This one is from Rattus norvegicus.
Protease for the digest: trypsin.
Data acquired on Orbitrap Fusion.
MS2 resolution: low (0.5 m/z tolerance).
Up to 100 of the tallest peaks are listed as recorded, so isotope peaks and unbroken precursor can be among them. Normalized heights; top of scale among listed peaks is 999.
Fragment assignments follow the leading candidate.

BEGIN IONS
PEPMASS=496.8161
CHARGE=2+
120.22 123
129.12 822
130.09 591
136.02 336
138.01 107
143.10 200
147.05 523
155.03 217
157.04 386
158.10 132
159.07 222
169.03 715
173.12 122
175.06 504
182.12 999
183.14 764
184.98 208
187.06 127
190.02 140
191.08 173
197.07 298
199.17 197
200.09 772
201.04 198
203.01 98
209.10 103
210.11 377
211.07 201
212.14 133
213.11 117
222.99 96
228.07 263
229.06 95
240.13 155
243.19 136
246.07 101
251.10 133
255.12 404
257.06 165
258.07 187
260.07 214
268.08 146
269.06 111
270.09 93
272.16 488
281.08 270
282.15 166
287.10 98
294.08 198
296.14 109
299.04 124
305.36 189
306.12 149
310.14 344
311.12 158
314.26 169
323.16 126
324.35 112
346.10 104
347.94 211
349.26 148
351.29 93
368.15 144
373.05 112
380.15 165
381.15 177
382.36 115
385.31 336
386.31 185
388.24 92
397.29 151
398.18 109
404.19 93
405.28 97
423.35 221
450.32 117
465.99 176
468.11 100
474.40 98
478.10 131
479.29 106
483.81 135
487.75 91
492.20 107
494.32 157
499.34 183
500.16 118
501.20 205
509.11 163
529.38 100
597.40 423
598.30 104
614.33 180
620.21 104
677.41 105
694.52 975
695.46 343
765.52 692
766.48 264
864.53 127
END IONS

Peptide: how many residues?
9 amino acid residues.

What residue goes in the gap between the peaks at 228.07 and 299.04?
Gap: 70.97 | Match: alanine (A) | Residue mass: 71.04

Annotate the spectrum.
175.06 -> y1 | 272.16 -> y2 | 385.31 -> y3 | 597.40 -> y5 | 694.52 -> y6 | 765.52 -> y7 | 864.53 -> y8 | 228.07 -> b2 | 299.04 -> b3 | 157.04 -> y1-H2O | 210.11 -> b2-H2O | 281.08 -> b3-H2O | 200.09 -> a2 | 487.75 -> parent-H2O^2 | 598.30 -> y5 iso1 | 695.46 -> y6 iso1 | 766.48 -> y7 iso1

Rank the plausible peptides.
QVAPVLLPR
How sure: confident, 99%

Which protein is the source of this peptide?
Mitogen activated protein kinase binding protein 1 (Mapkbp1, D3ZSY0), residues 1163 to 1171.

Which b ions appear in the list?
b2 and b3.